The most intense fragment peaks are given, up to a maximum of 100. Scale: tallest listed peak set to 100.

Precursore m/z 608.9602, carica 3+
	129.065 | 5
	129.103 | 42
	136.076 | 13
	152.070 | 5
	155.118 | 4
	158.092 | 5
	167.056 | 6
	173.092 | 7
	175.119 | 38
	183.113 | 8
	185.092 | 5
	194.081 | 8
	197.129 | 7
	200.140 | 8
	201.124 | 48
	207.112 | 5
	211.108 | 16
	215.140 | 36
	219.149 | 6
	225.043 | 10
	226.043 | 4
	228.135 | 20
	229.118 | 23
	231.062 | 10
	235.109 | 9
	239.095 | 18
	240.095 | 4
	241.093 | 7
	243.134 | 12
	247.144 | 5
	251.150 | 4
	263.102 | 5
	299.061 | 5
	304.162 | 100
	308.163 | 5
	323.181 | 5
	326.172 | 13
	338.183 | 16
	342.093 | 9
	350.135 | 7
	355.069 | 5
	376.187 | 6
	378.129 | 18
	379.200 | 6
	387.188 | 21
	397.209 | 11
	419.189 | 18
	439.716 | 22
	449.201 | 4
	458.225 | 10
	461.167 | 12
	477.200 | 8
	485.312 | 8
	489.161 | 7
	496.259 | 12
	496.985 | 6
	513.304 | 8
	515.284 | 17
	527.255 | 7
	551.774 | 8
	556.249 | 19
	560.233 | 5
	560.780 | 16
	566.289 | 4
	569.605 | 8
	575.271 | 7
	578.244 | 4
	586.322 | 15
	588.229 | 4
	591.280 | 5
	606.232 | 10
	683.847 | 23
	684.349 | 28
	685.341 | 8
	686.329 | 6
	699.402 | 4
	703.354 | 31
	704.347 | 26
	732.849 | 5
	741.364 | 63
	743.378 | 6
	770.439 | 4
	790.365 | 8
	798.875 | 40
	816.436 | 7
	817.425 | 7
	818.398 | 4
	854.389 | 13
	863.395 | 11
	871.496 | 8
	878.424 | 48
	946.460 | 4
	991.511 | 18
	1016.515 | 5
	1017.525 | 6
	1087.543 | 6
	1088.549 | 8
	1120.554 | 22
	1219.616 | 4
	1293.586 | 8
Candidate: VQDDFVEIHGKHN(+0.98)ER picked at isotope +1
Confidence: leaning, 75%
Runners-up: VQ(+0.98)DDFVEIHGKHN(+0.98)ER (doubtful, 15%)
The extra dalton could be deamidation or an isotope peak.
Protein's organism: Homo sapiens
Observed mass: 1823.859 Da (M+1 peak)
Marked peaks for the leading candidate:
158.092 → y1-NH3
175.119 → y1
200.140 → a2
201.124 → int. VE-CO
211.108 → b2-NH3
215.140 → int. EI-CO
219.149 → int. FV-CO
228.135 → b2
229.118 → int. VE
231.062 → int. DD
235.109 → int. DF-CO
243.134 → int. EI
247.144 → int. FV
251.150 → int. IH
263.102 → int. DF
304.162 → y2
323.181 → int. HGK
376.187 → int. FVE
378.129 → int. DDF
419.189 → y3
439.716 → y7^2
477.200 → int. DDFV
496.259 → y8^2
551.774 → y9-H2O^2
556.249 → y4
560.780 → y9^2
588.229 → b5-NH3
683.847 → y11^2
684.349 → y5
703.354 → b12^2
732.849 → y12-NH3^2
741.364 → y6
790.365 → y13-NH3^2
798.875 → y13^2
854.389 → y14-NH3^2
878.424 → y7
946.460 → b8
991.511 → y8
1120.554 → y9
1219.616 → y10

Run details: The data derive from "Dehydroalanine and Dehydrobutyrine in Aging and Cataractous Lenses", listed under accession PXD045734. Organism(s): Homo sapiens. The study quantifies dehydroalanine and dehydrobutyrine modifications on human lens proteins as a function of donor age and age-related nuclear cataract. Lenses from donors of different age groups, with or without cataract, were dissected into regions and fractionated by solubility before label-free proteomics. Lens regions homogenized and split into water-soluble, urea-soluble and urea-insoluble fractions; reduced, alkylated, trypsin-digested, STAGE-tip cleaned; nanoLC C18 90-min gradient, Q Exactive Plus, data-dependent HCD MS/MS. Sample conditions: material: lens fiber cells; extract: urea-insoluble fraction; lens region: inner nucleus. The proteins underwent trypsin digestion. Which fragmentation method? HCD.